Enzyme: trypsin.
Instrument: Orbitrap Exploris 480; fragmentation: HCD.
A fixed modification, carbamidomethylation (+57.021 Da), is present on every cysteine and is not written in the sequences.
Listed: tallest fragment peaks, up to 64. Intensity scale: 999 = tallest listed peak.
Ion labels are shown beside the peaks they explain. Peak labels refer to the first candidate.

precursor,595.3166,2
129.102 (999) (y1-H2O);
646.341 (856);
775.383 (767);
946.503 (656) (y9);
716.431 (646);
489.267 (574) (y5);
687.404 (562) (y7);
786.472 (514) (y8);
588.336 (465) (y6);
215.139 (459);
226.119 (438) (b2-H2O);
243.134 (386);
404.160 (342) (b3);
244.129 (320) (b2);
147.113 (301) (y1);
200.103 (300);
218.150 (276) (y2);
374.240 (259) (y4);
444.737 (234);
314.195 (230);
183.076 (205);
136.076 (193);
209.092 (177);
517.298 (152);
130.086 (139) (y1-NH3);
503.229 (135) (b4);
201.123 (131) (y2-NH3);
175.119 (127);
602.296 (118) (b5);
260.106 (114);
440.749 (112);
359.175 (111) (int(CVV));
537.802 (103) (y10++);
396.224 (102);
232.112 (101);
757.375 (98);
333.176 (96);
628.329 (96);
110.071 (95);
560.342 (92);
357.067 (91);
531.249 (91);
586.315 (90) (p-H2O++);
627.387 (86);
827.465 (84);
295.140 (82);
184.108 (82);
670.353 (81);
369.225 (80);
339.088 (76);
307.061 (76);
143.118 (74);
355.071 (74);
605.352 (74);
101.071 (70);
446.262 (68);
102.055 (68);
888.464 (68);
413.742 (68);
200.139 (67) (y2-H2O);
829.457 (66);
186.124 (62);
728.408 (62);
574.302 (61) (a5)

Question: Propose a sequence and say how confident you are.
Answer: DKCVVVN(deam)GVAK
P(correct): 99%